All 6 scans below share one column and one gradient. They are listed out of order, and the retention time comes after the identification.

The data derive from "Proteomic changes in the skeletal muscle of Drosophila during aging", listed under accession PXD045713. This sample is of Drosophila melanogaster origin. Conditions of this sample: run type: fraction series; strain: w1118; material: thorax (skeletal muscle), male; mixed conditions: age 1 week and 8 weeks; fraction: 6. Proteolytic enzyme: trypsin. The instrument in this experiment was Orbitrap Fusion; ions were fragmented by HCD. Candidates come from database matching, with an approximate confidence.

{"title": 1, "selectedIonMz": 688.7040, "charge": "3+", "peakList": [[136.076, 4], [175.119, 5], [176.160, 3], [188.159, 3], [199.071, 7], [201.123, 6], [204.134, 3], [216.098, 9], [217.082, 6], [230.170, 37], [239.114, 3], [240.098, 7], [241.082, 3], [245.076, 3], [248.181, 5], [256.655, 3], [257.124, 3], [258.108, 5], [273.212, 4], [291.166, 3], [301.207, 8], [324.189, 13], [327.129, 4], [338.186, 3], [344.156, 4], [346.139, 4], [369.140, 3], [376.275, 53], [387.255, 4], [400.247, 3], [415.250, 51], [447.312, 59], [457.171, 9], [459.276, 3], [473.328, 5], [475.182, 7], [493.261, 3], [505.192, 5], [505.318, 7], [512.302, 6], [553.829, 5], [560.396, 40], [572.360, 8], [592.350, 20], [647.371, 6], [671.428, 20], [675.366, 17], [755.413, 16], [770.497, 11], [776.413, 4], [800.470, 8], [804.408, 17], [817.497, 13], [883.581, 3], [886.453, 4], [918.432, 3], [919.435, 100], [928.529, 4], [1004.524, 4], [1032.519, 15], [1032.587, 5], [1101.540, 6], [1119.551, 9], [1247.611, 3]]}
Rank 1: (+229.16)-ANPYEDISQQELAK(+229.16) (confidence 0.99)
Labelled peaks: immonium Y at 136.076, internal IS at 201.123, internal SQ at 216.098, internal ED-28 at 217.082, cleaved tag at 230.170, internal QE-18 at 240.098, internal ED at 245.076, internal QQ at 257.124, internal QE at 258.108, a1 at 273.212, b1 at 301.207, internal SQQ at 344.156, y1 at 376.275, a2 at 387.255, y5-18^2 at 400.247, b2 at 415.250, y2 at 447.312, internal PYED at 505.192, b3 at 512.302, y3 at 560.396, a4 at 647.371, y4-18 at 671.428, b4 at 675.366, a5 at 776.413, y5-17 at 800.470, b5 at 804.408, y5 at 817.497, b6 at 919.435, y6-17 at 928.529, a7 at 1004.524, b7 at 1032.519, y7 at 1032.587, b8-18 at 1101.540, b8 at 1119.551, b9 at 1247.611
Recorded at 62.4 min

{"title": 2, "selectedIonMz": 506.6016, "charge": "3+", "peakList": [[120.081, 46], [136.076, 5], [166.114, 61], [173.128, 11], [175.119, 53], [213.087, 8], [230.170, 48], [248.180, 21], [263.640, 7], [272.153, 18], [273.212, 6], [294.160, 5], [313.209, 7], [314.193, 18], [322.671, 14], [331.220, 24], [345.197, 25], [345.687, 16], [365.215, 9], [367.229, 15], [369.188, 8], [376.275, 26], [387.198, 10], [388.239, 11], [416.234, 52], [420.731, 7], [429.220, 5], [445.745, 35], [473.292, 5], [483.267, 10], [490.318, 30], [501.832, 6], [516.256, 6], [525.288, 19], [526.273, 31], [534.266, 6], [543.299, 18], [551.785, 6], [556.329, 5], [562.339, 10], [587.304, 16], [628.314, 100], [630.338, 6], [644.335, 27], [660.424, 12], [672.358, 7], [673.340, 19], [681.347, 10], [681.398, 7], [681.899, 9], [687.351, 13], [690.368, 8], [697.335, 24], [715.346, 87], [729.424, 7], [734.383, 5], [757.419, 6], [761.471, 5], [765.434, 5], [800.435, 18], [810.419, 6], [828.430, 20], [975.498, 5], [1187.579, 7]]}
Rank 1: (+229.16)-DAPDSIFPDRR (confidence 0.99)
Labelled peaks: immonium F at 120.081, y2^2 at 166.114, y1 at 175.119, internal PD at 213.087, cleaved tag at 230.170, y4-17^2 at 263.640, y4^2 at 272.153, y2-18 at 313.209, y2-17 at 314.193, y2 at 331.220, b1 at 345.197, y5^2 at 345.687, internal PDR at 369.188, a2 at 388.239, b2 at 416.234, y3-17 at 429.220, y7^2 at 445.745, internal FPDR at 516.256, y4-18 at 525.288, y4-17 at 526.273, y4 at 543.299, y9^2 at 551.785, y10^2 at 587.304, b4 at 628.314, y5-18 at 672.358, y5-17 at 673.340, a5 at 687.351, y5 at 690.368, b5-18 at 697.335, b5 at 715.346, a6 at 800.435, b6-18 at 810.419, b6 at 828.430, b7 at 975.498, b9 at 1187.579
Probable co-eluting peptide: (+229.16)-HYGGLTGLNK(+229.16)/3 at m/z 506.63, with y1 at 376.275, y2 at 490.318, b4 at 644.335, y4 at 660.424, b5 at 757.419, y5 at 761.471
Recorded at 41.7 min

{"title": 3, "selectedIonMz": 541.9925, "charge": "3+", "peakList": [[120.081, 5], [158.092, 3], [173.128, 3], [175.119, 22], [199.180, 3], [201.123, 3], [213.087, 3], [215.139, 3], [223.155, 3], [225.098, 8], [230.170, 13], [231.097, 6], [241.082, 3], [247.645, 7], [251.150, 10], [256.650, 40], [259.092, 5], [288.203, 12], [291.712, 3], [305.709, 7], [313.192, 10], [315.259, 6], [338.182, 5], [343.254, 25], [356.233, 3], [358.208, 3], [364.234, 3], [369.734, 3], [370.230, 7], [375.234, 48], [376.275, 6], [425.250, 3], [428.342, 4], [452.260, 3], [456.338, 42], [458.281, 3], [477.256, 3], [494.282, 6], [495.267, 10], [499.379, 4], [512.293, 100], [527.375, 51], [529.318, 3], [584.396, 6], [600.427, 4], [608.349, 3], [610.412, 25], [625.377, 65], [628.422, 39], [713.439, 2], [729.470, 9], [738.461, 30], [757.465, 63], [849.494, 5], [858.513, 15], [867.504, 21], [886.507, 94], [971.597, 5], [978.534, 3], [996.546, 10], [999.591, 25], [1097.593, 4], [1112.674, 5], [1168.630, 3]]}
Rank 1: (+229.16)-LLATEELLHSLR (confidence 0.99)
Labelled peaks: y1-17 at 158.092, internal SL-28 at 173.128, y1 at 175.119, internal SL at 201.123, internal TE-18 at 213.087, internal LH-28 at 223.155, internal HS at 225.098, cleaved tag at 230.170, internal TE at 231.097, internal EE-18 at 241.082, y4-18^2 at 247.645, internal LH at 251.150, y4^2 at 256.650, internal EE at 259.092, y2 at 288.203, y5^2 at 313.192, a1 at 315.259, internal LHS at 338.182, b1 at 343.254, y3-17 at 358.208, internal LLH at 364.234, y6^2 at 369.734, y3 at 375.234, y7-18^2 at 425.250, a2 at 428.342, b2 at 456.338, y4-18 at 494.282, y4-17 at 495.267, a3 at 499.379, y4 at 512.293, b3 at 527.375, a4 at 600.427, y5-17 at 608.349, b4-18 at 610.412, y5 at 625.377, b4 at 628.422, a5 at 729.470, y6 at 738.461, b5 at 757.465, y7-18 at 849.494, a6 at 858.513, y7 at 867.504, b6 at 886.507, a7 at 971.597, y8-18 at 978.534, y8 at 996.546, b7 at 999.591, y9 at 1097.593, b8 at 1112.674, y10 at 1168.630
Recorded at 104.8 min

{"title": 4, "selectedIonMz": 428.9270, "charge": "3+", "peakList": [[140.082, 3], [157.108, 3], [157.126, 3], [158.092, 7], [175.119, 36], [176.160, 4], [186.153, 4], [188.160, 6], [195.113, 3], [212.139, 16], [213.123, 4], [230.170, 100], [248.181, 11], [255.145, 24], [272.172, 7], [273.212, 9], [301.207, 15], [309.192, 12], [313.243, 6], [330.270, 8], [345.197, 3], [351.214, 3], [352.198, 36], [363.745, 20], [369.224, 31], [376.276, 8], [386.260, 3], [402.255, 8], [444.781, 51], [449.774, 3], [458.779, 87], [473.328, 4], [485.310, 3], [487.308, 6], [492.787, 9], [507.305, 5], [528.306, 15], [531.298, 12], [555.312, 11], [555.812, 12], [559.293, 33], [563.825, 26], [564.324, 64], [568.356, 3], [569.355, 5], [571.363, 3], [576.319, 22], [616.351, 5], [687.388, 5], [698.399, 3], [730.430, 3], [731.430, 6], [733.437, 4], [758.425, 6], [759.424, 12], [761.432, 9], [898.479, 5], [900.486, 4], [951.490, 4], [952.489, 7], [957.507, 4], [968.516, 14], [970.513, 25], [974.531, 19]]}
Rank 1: (+229.16)-AEEK(+229.16)PPR (confidence 0.99)
Labelled peaks: y1-18 at 157.108, y1-17 at 158.092, y1 at 175.119, cleaved tag at 230.170, y2-17 at 255.145, y2 at 272.172, a1 at 273.212, b1 at 301.207, y3-18 at 351.214, y3-17 at 352.198, y4^2 at 363.745, y3 at 369.224, a2 at 402.255, b4-18^2 at 449.774, b4^2 at 458.779, y6^2 at 492.787, b5^2 at 507.305, a3 at 531.298, b3 at 559.293, internal EEK(+229.16) at 616.351
Recorded at 28.0 min

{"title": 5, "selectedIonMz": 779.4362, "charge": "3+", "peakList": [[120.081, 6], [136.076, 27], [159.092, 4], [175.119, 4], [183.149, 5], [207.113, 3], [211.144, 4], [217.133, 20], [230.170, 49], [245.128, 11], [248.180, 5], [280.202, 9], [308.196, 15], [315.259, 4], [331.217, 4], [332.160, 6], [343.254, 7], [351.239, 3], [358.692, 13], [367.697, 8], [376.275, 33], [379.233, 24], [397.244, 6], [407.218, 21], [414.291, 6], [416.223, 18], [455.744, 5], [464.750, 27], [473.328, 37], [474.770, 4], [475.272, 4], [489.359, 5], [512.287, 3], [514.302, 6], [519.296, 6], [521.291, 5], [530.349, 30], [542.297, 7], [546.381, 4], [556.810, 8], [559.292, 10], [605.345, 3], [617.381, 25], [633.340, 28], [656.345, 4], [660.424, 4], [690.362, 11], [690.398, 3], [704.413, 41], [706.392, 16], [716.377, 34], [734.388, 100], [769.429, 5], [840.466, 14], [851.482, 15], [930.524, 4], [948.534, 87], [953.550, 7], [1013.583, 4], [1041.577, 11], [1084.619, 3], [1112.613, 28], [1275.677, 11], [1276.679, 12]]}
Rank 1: (+229.16)-TTSNTPPLAYIPFSSGPK(+229.16) (confidence 0.99)
Labelled peaks: immonium F at 120.081, immonium Y at 136.076, internal PL-28 at 183.149, internal PL at 211.144, internal PF-28 at 217.133, cleaved tag at 230.170, internal PF at 245.128, internal PPL at 308.196, b1 at 331.217, internal PFS at 332.160, y1 at 376.275, internal PPLA at 379.233, y2 at 473.328, y7^2 at 474.770, y7^2 iso1 at 475.272, b3 at 519.296, y3 at 530.349, internal PPLAY at 542.297, a4 at 605.345, y4 at 617.381, b4 at 633.340, y5 at 704.413, a5 at 706.392, b5-18 at 716.377, b5 at 734.388, y6 at 851.482, y7-18 at 930.524, y7 at 948.534, a8 at 1013.583, b8 at 1041.577, a9 at 1084.619, b9 at 1112.613, b10 at 1275.677, b10 iso1 at 1276.679
Recorded at 107.4 min

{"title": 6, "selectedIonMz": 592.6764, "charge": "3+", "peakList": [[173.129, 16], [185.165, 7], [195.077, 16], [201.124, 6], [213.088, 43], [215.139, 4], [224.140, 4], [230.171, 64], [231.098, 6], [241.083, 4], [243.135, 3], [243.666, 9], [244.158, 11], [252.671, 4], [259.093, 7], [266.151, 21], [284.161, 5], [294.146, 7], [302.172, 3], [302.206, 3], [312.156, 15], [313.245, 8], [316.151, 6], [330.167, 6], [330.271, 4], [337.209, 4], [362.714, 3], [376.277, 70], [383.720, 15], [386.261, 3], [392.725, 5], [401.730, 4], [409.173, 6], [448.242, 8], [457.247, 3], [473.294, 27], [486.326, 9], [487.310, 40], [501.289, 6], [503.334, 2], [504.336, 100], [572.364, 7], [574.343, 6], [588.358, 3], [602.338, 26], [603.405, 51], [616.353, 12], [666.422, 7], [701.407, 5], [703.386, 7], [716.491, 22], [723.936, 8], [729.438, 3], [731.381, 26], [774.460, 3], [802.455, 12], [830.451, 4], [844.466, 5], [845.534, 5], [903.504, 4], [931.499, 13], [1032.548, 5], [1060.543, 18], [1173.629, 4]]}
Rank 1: (+42.01)-STVDK(+229.16)EELVQK(+229.16) (confidence 0.99)
Labelled peaks: internal TV-28 at 173.129, internal TV at 201.124, b2-18 at 213.088, internal EL-28 at 215.139, cleaved tag at 230.171, b2 at 231.098, internal EE-18 at 241.083, internal EL at 243.135, y2-17^2 at 244.158, y2^2 at 252.671, internal EE at 259.093, a3 at 302.172, y3^2 at 302.206, b3-18 at 312.156, internal TVD at 316.151, b3 at 330.167, y1 at 376.277, b5-18^2 at 392.725, b5^2 at 401.730, b6-18^2 at 457.247, internal DK(+229.16) at 473.294, y2-18 at 486.326, y2-17 at 487.310, y2 at 504.336, internal VDK(+229.16) at 572.364, internal DK(+229.16)E at 602.338, y3 at 603.405, internal K(+229.16)EE at 616.353, y7^2 at 666.422, internal VDK(+229.16)E at 701.407, y4 at 716.491, y8^2 at 723.936, internal K(+229.16)EEL at 729.438, internal DK(+229.16)EE at 731.381, a5 at 774.460, b5 at 802.455, y5 at 845.534, a6 at 903.504, b6 at 931.499, a7 at 1032.548, b7 at 1060.543, b8 at 1173.629
Recorded at 52.4 min